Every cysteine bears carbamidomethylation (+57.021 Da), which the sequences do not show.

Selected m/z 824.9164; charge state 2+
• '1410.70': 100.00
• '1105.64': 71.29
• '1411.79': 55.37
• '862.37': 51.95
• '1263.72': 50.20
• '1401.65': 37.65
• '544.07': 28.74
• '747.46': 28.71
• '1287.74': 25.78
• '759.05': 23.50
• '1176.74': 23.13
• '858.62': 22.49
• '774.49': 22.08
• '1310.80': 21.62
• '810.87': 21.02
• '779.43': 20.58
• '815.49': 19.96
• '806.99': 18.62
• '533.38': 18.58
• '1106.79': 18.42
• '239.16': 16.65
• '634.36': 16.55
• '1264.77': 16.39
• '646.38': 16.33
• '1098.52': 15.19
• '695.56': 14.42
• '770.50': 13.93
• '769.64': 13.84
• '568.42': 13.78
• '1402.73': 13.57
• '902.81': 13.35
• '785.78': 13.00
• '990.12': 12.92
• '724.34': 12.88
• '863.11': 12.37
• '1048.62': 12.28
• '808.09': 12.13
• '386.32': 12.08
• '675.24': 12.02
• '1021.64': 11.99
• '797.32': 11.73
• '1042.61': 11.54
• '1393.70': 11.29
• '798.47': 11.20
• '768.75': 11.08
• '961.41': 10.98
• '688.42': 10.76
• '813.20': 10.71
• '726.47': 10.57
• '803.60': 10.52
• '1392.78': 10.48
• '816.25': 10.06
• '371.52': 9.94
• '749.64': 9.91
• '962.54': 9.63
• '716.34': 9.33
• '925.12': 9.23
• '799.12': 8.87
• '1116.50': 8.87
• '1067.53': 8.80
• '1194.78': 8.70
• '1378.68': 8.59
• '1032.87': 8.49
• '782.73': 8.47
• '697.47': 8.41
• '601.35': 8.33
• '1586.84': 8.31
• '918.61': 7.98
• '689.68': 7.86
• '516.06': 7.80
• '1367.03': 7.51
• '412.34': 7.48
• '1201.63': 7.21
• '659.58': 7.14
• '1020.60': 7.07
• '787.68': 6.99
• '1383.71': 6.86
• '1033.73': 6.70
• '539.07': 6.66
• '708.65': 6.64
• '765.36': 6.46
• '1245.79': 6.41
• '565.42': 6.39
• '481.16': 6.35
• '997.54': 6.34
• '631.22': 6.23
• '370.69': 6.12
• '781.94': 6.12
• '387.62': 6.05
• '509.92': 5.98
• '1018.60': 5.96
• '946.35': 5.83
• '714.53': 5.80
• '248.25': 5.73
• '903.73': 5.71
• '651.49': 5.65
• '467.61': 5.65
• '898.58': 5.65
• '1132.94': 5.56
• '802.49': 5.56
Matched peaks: b2 at 239.16 | y2 at 248.25 | b3 at 386.32 | y5 at 533.38 | b6 at 601.35 | y6 at 634.36 | b7 at 688.42 | y7 at 747.46 | y15 2+ at 774.49 | y8 at 862.37 | y9 at 961.41 | b10-H2O at 997.54 | y10 at 1048.62 | b11-H2O at 1098.52 | y11 at 1105.64 | y11 13C at 1106.79 | b11 at 1116.50 | y12 at 1176.74 | y13-H2O at 1245.79 | y13 at 1263.72 | y13 13C at 1264.77 | b14-H2O at 1383.71 | y14-H2O at 1392.78 | y14-NH3 at 1393.70 | b14 at 1401.65 | b14 13C at 1402.73 | y14 at 1410.70 | y14 13C at 1411.79
Suggested sequence: THFSAGSVDLTGIDTK
Chance of being right: 99%
Molecular formula: C71H113N19O26
Calculated mass: 1647.8104 Da
Matched intensity: 46%
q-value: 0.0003
Protein: Alkaline phosphatase (GFL91_24320, A0A8I2GX34)
Residues: 247-262
Species: Rhizobium leguminosarum
Order not fixed by the main ion series: G12-D14, T15-K16

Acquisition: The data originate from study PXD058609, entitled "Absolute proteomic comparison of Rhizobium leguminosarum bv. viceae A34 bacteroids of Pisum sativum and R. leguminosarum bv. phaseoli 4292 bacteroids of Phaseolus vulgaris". Bacteroid proteomes of near isogenic Rhizobium leguminosarum strains were compared between pea nodules (bv. viciae A34) and common bean nodules (bv. phaseoli 4292). Absolute protein abundance was measured with a Hi3 spike-in standard, using three biological replicates each run three times. Sample details: material: root nodule bacteroids. The digesting enzyme was trypsin. Mass spectrometer LTQ Orbitrap, fragmentation CID. Expect fragment mass errors of up to 0.5 m/z.